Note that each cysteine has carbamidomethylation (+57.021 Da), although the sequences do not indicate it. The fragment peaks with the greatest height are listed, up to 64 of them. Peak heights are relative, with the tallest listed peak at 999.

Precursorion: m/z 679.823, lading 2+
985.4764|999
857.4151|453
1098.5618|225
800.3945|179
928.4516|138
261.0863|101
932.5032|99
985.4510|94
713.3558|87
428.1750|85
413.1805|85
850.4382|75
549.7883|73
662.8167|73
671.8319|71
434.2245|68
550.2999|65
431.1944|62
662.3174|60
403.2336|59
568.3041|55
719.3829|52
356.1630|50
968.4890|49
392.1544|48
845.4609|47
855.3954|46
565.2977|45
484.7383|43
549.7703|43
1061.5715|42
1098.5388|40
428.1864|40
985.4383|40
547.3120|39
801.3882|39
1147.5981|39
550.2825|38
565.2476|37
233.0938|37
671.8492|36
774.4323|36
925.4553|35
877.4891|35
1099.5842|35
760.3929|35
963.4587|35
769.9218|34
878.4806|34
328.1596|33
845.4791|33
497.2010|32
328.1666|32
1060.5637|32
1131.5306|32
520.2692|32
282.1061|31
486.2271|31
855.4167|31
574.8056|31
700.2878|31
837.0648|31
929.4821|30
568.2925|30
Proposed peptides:
1) EMIGAGSYFLDR, 0.99
Mods: none; Elemental formula: C60H91N15O19S; Monoisotopic mass: 1357.6336 Da; Share of listed intensity explained: 54%; Cleavages seen: 8 of 11; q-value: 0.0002; Source protein: Butyrate:acetyl-CoA coenzyme A-transferase (NEF87_002049, A0ABY6HTJ0); Residues: 537-548; Species: Candidatus Lokiarchaeum; Residues whose order the peaks leave open: E1-M2, L10-R12
Interpreted peaks: 233.0938 -> a2+, 261.0863 -> b2+, 356.1630 -> b3-H2O+, 403.2336 -> y3+, 413.1805 -> b4-H2O+, 431.1944 -> b4+, 549.7883 -> y10++, 550.2999 -> y4+, 713.3558 -> y5+, 800.3945 -> y6+, 857.4151 -> y7+, 928.4516 -> y8+, 985.4764 -> y9+, 1098.5618 -> y10+

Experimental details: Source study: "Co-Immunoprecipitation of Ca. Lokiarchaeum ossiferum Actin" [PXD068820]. This one is from Candidatus Lokiarchaeum ossiferum. Recorded for this sample: material: formaldehyde-crosslinked cell lysate; treatment: anti-Lokiactin antibody pull-down; extract: immunoprecipitation, on-bead digest. Peptides were produced with trypsin as the protease. Measurements were performed with timsTOF HT as the instrument.